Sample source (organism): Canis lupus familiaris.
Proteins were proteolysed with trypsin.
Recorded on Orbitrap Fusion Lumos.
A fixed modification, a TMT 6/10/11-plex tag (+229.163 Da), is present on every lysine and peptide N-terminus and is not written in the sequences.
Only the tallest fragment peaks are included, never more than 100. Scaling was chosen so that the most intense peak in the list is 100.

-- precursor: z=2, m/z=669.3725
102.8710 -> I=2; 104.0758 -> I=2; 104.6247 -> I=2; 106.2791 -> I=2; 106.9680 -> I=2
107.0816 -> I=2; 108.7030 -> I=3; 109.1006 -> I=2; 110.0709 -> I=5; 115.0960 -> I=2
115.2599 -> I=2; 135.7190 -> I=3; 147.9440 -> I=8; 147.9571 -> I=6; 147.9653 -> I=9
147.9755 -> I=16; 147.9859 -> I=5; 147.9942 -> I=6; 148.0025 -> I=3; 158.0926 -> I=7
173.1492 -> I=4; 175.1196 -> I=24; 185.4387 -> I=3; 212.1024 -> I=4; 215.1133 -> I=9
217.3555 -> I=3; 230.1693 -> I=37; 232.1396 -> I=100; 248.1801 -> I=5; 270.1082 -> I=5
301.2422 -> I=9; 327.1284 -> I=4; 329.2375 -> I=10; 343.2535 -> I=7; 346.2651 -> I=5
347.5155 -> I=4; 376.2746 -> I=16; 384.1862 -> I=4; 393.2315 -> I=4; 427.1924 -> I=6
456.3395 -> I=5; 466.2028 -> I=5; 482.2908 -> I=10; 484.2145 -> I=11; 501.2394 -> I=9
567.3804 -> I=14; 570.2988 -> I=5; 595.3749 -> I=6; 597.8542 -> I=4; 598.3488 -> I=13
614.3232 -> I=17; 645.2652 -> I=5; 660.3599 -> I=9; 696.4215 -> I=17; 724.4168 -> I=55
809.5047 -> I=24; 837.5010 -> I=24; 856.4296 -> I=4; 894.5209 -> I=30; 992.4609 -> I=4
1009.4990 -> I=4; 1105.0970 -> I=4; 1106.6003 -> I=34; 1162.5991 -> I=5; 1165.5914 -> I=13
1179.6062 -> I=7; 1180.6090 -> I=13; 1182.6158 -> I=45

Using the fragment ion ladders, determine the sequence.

With a charge of 2+, the precursor at m/z 669.3725 amounts to 1336.730 Da as a neutral molecule.

y series read C-terminus first; origin at water plus a proton (19.018):
y1 175.1196: +156.1018 = R
y2 232.1396: +57.0200 = G
y(n) 501.2394: +269.0998 = residues left unassigned
y(n) 614.3232: +113.0838 = L/I
y(n) 1009.4990: +395.1758 = residues left unassigned
Gap between the last y ion and the whole peptide (MH+): 328.24 = V with the terminal +229.16

b ions: N-terminus first, starting mass one proton (1.007):
b1 329.2375: +328.2302 = V with the terminal +229.16
b2 482.2908: +153.0533 = H(+15.99)
b3 595.3749: +113.0841 = L/I
b4 724.4168: +129.0419 = E
b5 837.5010: +113.0842 = L/I
b6 894.5209: +57.0199 = G
b8 1106.6003: +212.0794 = a gap, perhaps D + P
Difference between MH+ less water and the last b ion: 213.13 = a gap, perhaps G + R, or N + V

That gives VH[+15.9949]LELG{212.0794}GR; these steps do not settle the rest. I and L are not distinguished.

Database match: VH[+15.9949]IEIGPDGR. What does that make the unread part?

Gap 212.0794 -> PD (212.080)
The whole peptide comes to 1336.730 Da, against 1336.730 measured.

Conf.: 90%
Identified fragments: 175.1196 (y1 +R) | 232.1396 (y2 +G) | 501.2394 (y5 +GPD) | 614.3232 (y6 +I) | 1009.4990 (y9 +H[+15.9949]IE) | 329.2375 (b1 +V) | 482.2908 (b2 +H[+15.9949]) | 595.3749 (b3 +I) | 724.4168 (b4 +E) | 837.5010 (b5 +I) | 894.5209 (b6 +G) | 1106.6003 (b8 +PD) | 158.0926 (y1-NH3) | 215.1133 (y2-NH3) | 427.1924 (y4-NH3) | 484.2145 (y5-NH3) | 301.2422 (a1) | 567.3804 (a3) | 696.4215 (a4) | 809.5047 (a5) | 660.3599 (p-H2O^2) | 270.1082 (internal GPD) | 327.1284 (internal GPDG) | 110.0709 (imm H) | 230.1693 (whole tag)